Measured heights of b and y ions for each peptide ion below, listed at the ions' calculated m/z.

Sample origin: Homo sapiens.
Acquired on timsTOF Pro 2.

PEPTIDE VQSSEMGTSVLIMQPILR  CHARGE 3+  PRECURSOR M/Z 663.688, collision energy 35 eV
<pre>
	228.134 : 47 = b2
	288.203 : 55 = y2
	315.166 : 32 = b3
	379.223 : 92 = y6++
	401.287 : 48 = y3
	498.340 : 100 = y4
	531.241 : 64 = b5
	626.398 : 36 = y5
	662.281 : 19 = b6
	757.439 : 49 = y6
	820.351 : 10 = b8
	870.523 : 25 = y7
	907.383 : 45 = b9
	983.607 : 70 = y8
	1006.451 : 24 = b10
	1082.675 : 9 = y9
	1119.535 : 9 = b11
	1169.708 : 11 = y10
</pre>

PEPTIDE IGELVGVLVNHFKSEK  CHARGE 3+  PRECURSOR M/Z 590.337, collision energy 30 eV
<pre>
	300.155 : 100 = b3
	363.187 : 49 = y3
	413.239 : 29 = b4
	445.230 : 18 = y7++
	491.282 : 33 = y4
	494.764 : 20 = y8++
	551.306 : 26 = y9++
	600.840 : 19 = y10++
	629.351 : 47 = y11++
	638.351 : 17 = y5
	668.398 : 17 = b7
	678.885 : 36 = y12++
	735.427 : 32 = y13++
	828.459 : 51 = y15++
	889.453 : 22 = y7
	988.521 : 8 = y8
	1101.605 : 8 = y9
	1200.674 : 8 = y10
	1257.695 : 16 = y11
	1469.848 : 17 = y13
</pre>

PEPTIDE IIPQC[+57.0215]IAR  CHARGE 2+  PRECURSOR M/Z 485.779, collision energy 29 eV
<pre>
	359.240 : 32 = y3
	519.271 : 83 = y4
	647.329 : 100 = y5
	744.382 : 74 = y6
	857.466 : 8 = y7
</pre>

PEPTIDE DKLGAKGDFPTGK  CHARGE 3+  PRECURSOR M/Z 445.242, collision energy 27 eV
<pre>
	244.129 : 55 = b2
	305.182 : 65 = y3
	357.213 : 30 = b3
	393.211 : 62 = b8++
	402.235 : 100 = y4
	425.227 : 14 = y8++
	460.745 : 38 = y9++
	489.256 : 60 = y10++
	545.798 : 76 = y11++
	549.303 : 59 = y5
	613.367 : 50 = b6
	664.330 : 32 = y6
	721.352 : 31 = y7
	785.415 : 50 = b8
	849.446 : 18 = y8
	932.484 : 88 = b9
	977.505 : 45 = y10
</pre>

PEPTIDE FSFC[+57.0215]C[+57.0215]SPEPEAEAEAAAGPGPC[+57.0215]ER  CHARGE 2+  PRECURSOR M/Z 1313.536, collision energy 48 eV
<pre>
	702.237 : 96 = b5
	715.319 : 99 = y6
	772.341 : 59 = y7
	789.269 : 72 = b6
	843.378 : 33 = y8
	985.452 : 39 = y10
	1114.495 : 49 = y11
	1312.497 : 38 = b11
	1314.574 : 100 = y13
	1385.611 : 14 = y14
	1611.707 : 19 = y16
	1641.620 : 35 = b14
</pre>

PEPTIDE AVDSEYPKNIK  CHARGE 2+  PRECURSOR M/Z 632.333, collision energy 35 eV
<pre>
	286.140 : 41 = b3
	374.240 : 17 = y3
	502.214 : 33 = b5
	599.388 : 62 = y5
	762.451 : 58 = y6
	890.425 : 35 = b8
	891.493 : 36 = y7
	978.525 : 100 = y8
	1004.468 : 17 = b9
	1093.552 : 33 = y9
</pre>

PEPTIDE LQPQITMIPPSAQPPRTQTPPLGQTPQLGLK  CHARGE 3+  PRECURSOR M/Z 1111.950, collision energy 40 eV
<pre>
	339.203 : 76 = b3
	467.261 : 17 = b4
	580.345 : 100 = b5
	655.414 : 15 = y6
	812.433 : 39 = b7
	925.518 : 38 = b8
	1205.166 : 71 = y23++
	1206.655 : 33 = b11
	1261.708 : 17 = y24++
	1405.751 : 21 = b13
</pre>

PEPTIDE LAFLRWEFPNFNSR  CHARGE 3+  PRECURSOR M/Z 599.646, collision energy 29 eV
<pre>
	376.194 : 39 = y3
	523.262 : 60 = y4
	637.305 : 29 = y5
	676.828 : 27 = y10++
	733.370 : 33 = y11++
	734.358 : 29 = y6
	787.461 : 35 = b6
	806.905 : 100 = y12++
	842.423 : 41 = y13++
	881.426 : 70 = y7
	916.504 : 56 = b7
	1063.572 : 59 = b8
	1196.548 : 12 = y9
</pre>

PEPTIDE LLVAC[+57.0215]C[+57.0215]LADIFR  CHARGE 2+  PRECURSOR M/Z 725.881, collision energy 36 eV
<pre>
	227.175 : 67 = b2
	322.187 : 67 = y2
	326.244 : 64 = b3
	435.271 : 79 = y3
	550.298 : 12 = y4
	557.312 : 76 = b5
	621.336 : 100 = y5
	717.342 : 12 = b6
	734.420 : 61 = y6
	894.450 : 51 = y7
	901.463 : 35 = b8
	1054.481 : 12 = y8
	1125.518 : 84 = y9
	1224.586 : 14 = y10
</pre>

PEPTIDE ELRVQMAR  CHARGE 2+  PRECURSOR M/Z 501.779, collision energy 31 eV
<pre>
	246.156 : 67 = y2
	377.197 : 16 = y3
	399.235 : 100 = b3
	498.303 : 49 = b4
	505.255 : 93 = y4
	604.324 : 97 = y5
	626.362 : 29 = b5
	757.403 : 77 = b6
	828.440 : 67 = b7
</pre>